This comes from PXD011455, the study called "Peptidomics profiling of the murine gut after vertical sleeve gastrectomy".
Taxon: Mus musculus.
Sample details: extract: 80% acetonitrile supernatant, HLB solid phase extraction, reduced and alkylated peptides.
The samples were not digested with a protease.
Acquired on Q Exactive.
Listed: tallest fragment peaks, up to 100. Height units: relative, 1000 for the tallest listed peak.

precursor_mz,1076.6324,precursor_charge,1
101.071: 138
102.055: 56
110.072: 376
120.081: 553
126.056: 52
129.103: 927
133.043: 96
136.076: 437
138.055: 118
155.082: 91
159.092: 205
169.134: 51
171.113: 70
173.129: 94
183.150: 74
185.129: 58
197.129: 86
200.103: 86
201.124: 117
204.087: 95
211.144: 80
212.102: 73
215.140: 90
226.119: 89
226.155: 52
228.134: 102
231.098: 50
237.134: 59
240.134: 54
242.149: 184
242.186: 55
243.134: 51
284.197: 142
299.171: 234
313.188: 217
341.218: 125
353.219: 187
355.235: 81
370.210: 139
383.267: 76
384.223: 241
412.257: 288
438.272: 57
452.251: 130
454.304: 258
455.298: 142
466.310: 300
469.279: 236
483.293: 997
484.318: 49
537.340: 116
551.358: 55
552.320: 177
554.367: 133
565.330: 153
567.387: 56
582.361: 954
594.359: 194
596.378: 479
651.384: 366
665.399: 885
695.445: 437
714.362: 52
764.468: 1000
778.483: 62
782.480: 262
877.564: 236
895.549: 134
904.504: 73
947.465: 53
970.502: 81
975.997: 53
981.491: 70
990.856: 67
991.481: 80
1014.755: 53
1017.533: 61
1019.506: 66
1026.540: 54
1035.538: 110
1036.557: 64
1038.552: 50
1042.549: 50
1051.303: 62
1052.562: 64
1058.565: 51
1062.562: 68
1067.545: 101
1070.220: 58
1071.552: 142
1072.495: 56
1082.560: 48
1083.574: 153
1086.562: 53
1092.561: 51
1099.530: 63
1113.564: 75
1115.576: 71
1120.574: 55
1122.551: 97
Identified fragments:
171.11: b2 +VA
284.20: b3 +I
412.26: b4 +Q
483.29: b5 +A
582.36: b6 +V
695.45: b7 +L
782.48: b8 +S
565.33: b6-NH3
764.47: b8-H2O
455.30: a5
554.37: a6
299.17: int. QAV
313.19: int. AIQ
384.22: int. AIQA
101.07: Imm-Q
136.08: Imm-Y
Leading candidate: VAIQAVLSLY
Conf.: very strong
Calculated mass: 1075.6277 Da
Residues whose order the peaks leave open: V1-A2, L9-Y10